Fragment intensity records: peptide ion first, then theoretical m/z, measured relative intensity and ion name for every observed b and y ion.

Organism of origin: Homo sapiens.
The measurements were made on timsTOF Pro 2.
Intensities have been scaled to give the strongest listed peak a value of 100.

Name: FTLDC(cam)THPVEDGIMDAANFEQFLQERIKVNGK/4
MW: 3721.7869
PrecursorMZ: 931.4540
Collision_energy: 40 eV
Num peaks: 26
249.123 64 b2
362.207 69 b3
477.234 34 b4
536.317 83 y9++
658.285 100 b11++
666.393 8 y11++
686.796 94 b12++
738.313 37 b6
743.338 77 b13++
808.858 90 b14++
814.526 15 y7
866.371 90 b15++
868.478 38 y14++
925.500 75 y15++
937.408 20 b17++
961.018 52 y16++
994.430 85 b18++
996.537 73 y17++
1054.050 63 y18++
1071.493 56 b9
1071.627 40 y9
1119.570 71 y19++
1262.137 72 y22++
1326.591 66 b23++
1326.658 81 y23++
1376.192 36 y24++

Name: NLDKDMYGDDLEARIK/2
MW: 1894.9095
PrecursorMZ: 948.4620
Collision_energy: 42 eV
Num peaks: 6
487.335 100 y4
586.283 93 b5
844.489 66 y7
880.387 76 b7
1179.600 76 y10
1310.641 70 y11

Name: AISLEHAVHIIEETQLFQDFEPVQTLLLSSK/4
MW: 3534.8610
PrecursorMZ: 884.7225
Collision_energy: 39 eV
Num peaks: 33
321.177 51 y3
434.261 38 y4
479.759 85 b9++
543.332 77 y10++
547.345 55 y5
592.843 36 b11++
651.346 58 b6
657.364 59 b12++
721.886 27 b13++
761.477 45 y7
772.409 45 b14++
802.930 28 y14++
821.452 24 b8
836.439 72 b15++
876.464 57 y15++
889.535 54 y8
892.981 45 b16++
958.510 20 b9
966.515 29 b17++
988.604 13 y9
1030.544 45 b18++
1071.595 6 b10
1085.656 100 y10
1088.058 46 b19++
1161.592 65 b20++
1184.679 58 b11
1214.699 31 y11
1226.113 27 b21++
1313.721 27 b12
1324.174 38 b23++
1361.767 29 y12
1476.794 60 y13
1543.812 43 b14

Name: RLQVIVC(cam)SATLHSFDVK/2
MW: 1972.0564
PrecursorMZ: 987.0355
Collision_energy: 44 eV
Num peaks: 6
595.309 81 y5
610.404 100 b5
732.367 62 y6
956.535 46 b8
1241.703 69 b11
1264.599 34 y11

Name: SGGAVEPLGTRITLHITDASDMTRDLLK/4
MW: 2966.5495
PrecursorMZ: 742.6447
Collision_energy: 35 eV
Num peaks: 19
372.188 44 b5
501.230 54 b6
575.300 62 y10++
644.409 47 y5
683.338 74 y12++
711.367 30 b8
745.410 100 b15++
745.457 79 y6
852.476 71 b17++
864.951 52 y15++
876.497 27 y7
1078.556 28 y9
1100.591 45 y19++
1149.593 29 y10
1185.644 35 y21++
1239.669 15 b13
1240.632 83 b24++
1264.620 29 y11
1365.668 6 y12

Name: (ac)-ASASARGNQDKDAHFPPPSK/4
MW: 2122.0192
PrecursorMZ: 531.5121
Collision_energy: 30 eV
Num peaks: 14
331.198 100 y3
405.219 67 y7++
428.250 94 y4
440.737 70 y8++
525.303 88 y5
562.298 37 y10++
622.287 59 b12++
657.805 84 b13++
672.372 64 y6
726.335 42 b14++
757.359 52 b8
769.373 64 y14++
809.430 59 y7
1238.616 32 y11

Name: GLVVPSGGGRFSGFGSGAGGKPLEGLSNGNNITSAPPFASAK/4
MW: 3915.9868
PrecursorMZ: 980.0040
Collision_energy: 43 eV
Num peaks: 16
262.147 7 y5++
270.181 74 b3
305.182 68 y3
369.250 82 b4
688.359 64 b15++
717.393 71 y7
760.386 58 b17++
788.430 59 y8
875.462 73 y9
965.500 69 b22++
976.510 100 y10
994.508 69 y20++
1089.594 32 y11
1171.622 63 b13
1199.622 60 y25++
1271.648 50 y27++

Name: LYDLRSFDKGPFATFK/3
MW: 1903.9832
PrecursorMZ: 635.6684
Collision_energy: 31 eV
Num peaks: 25
277.155 63 b2
294.181 39 y2
355.697 83 y6++
384.208 50 y7++
392.182 39 b3
448.255 45 y8++
466.266 32 y4
505.266 61 b4
569.798 100 b9++
598.309 37 b10++
613.334 17 y5
661.367 36 b5
700.870 67 y12++
710.387 25 y6
748.399 46 b6
757.412 24 y13++
767.409 41 y7
806.412 60 b14++
814.925 72 y14++
879.946 65 b15++
895.467 39 b7
895.504 41 y8
896.457 62 y15++
1010.494 19 b8
1138.589 30 b9

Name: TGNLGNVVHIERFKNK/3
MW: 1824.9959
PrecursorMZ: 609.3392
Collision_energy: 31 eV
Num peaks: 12
386.203 51 b4
536.307 47 y8++
557.268 37 b6
585.841 55 y9++
635.375 100 y10++
692.396 74 y11++
720.907 93 y12++
777.449 81 y13++
834.471 51 y14++
862.981 59 y15++
934.547 30 y7
1071.606 82 y8

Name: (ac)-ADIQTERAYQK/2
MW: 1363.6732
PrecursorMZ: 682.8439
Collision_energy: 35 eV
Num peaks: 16
275.171 89 y2
342.166 43 b3
438.235 46 y3
470.225 12 b4
509.272 40 y4
571.272 36 b5
665.373 33 y5
794.416 18 y6
856.416 34 b7
895.463 61 y7
927.453 57 b8
1023.522 100 y8
1090.516 49 b9
1136.606 35 y9
1218.575 19 b10
1251.633 59 y10

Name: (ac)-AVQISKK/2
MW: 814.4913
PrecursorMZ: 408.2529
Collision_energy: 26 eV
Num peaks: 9
213.123 19 b2
275.208 14 y2
341.182 33 b3
362.240 68 y3
454.266 13 b4
475.324 100 y4
541.298 2 b5
603.382 41 y5
702.451 31 y6